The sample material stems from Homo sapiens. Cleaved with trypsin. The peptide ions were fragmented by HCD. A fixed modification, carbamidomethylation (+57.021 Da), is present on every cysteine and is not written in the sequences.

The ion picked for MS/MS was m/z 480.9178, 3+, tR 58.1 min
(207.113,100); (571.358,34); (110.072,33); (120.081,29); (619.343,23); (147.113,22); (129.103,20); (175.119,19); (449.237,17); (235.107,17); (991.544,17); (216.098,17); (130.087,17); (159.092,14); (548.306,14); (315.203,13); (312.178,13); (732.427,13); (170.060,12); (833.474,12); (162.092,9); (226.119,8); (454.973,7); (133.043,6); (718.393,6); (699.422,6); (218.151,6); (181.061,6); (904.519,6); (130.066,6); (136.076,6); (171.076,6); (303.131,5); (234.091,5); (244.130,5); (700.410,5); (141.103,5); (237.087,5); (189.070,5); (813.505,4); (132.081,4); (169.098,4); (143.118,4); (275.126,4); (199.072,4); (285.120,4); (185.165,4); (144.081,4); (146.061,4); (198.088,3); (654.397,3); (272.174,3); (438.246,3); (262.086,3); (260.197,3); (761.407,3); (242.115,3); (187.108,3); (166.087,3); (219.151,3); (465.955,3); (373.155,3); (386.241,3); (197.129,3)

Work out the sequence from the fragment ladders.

Neutral mass 1439.732 Da (precursor m/z 480.9178, 3+).

The y ions, taken from the C-terminus, build up from water plus a proton (19.018):
y1 175.119: +156.101 = R
y2 312.178: +137.059 = H
y3 449.237: +137.059 = H
y4 548.306: +99.069 = V
y5 619.343: +71.037 = A
y6 732.427: +113.084 = L/I
y7 833.474: +101.047 = T
y8 904.519: +71.045 = A
y9 991.544: +87.025 = S
Step from the last y ion to MH+: 449.19 = unidentified residues

So far the sequence reads <449.19>SATLAVHHR, with masses in place of the unread parts. Each L may be isoleucine.

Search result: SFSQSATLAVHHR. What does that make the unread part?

449.19 = SFSQ (calculated 449.191)
Total: 1439.727 Da calculated, 1439.732 Da from the precursor.

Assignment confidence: 99%
Peak labels: 175.12 [y1], 312.18 [y2], 449.24 [y3], 548.31 [y4], 619.34 [y5], 732.43 [y6], 833.47 [y7], 904.52 [y8], 991.54 [y9], 235.11 [b2], 207.11 [a2], 198.09 [internal SQ-H2O], 216.10 [internal SQ], 275.13 [internal HH], 285.12 [internal SQS-H2O], 303.13 [internal SQS], 110.07 [immonium H], 120.08 [immonium F]